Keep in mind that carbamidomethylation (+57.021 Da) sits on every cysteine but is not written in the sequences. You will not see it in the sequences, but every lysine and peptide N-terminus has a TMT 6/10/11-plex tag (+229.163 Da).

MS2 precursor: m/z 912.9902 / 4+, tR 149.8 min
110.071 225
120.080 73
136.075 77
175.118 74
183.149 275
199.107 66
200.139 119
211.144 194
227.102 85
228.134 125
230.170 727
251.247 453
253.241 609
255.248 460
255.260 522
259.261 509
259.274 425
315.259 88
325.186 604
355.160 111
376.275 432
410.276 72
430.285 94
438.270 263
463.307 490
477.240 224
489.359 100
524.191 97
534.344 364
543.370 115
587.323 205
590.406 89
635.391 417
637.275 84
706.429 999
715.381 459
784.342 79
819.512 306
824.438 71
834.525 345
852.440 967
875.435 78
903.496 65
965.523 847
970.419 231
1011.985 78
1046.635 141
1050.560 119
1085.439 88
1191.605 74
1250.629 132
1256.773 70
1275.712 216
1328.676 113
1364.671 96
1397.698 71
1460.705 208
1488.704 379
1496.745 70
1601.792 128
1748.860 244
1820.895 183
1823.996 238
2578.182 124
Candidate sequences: {"EVEQHIPEHCIFASNTSALPINLIATASK": "very strong, 99%"}
Mods: only the fixed ones; Explained intensity: 61%; Bond coverage: 16 of 28; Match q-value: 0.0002; Precursor neutral mass: 3647.932 Da; Order taken from the database: E1-E3, P7-H9, A13-L19, P20-I21, N22-L23
What each peak is: 110.071 is immonium H, 120.080 is immonium F, 183.149 is int(IP-CO), 199.107 is int(PE-CO), 200.139 is int(IN-CO), 211.144 is int(IP), 227.102 is int(PE), 228.134 is int(IN), 230.170 is tag ion, 325.186 is int(PIN), 376.275 is y1+, 430.285 is a2+, 438.270 is int(LPIN), 463.307 is y2+, 524.191 is int(PEHC), 534.344 is y3+, 587.323 is b3+, 635.391 is y4+, 637.275 is int(PEHCI), 706.429 is y5+, 715.381 is b4+, 784.342 is int(PEHCIF), 819.512 is y6+, 852.440 is b5+, 965.523 is b6+, 1046.635 is y8+, 1256.773 is y10+, 1328.676 is b9+, 1460.705 is a10+, 1488.704 is b10+, 1601.792 is b11+, 1748.860 is b12+

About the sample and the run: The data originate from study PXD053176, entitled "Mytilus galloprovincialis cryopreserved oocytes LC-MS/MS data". Species of origin: Mytilus galloprovincialis. Recorded for this sample: material: oocytes; multiplexed conditions: seawater control, DMSO 1.5 M, ethylene glycol 1.5 M, each cryoprotectant with flash freezing or monitored slow freezing; fraction: 5. The protein sample was treated with trypsin for digestion. Recorded on LTQ Orbitrap Elite.